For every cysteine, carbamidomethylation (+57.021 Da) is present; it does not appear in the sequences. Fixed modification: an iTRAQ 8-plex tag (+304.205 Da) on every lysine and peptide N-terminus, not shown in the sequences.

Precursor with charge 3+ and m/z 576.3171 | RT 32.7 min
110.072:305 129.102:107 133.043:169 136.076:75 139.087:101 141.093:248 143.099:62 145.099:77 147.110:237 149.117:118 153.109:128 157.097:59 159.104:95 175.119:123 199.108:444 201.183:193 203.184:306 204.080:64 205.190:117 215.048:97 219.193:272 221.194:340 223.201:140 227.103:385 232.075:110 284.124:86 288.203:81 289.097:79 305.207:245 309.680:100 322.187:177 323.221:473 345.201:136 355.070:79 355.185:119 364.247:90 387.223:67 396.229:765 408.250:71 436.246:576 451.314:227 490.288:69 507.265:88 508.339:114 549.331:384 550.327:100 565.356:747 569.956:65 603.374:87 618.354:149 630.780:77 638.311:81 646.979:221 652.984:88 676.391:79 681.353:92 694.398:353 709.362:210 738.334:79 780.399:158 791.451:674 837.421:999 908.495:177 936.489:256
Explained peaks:
- 837.42: b5
- 396.23: y5 2+
- 565.36: y3
- 791.45: y5
- 436.25: b1
- 199.11: int PE-CO
- 227.10: int PE
- 549.33: b2
- 694.40: y4
- 936.49: b6
- 305.21: whole tag
- 451.31: y1
- 709.36: b3
- 908.50: a6
- 133.04: Imm-C(cam)
- 780.40: b4
- 508.34: y2
- 232.08: int CA
- 129.10: int GV-CO
- 284.12: int PEG
- 676.39: y4-H2O
- 289.10: int CAG
- 387.22: y5-H2O 2+
- 204.08: int CA-CO
- 157.10: int GV
Candidate peptides:
  MICAGVPEGGK, 99%
Formula: C60[13C]14H127N19[15N]2O21S2
Theoretical neutral mass: 1725.9367 Da
Matched intensity: 58%
Backbone bonds with an ion: 10 of 10
Precursor neutral mass: 1725.929 Da
Residues the ladder does not order: none

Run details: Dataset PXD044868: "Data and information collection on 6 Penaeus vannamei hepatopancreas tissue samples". Species of origin: Penaeus vannamei. Conditions of this sample: material: hepatopancreas; treatment: white spot syndrome virus infection; time: 12 h post infection. Digestion was done with trypsin. The spectra were recorded on Q Exactive HF.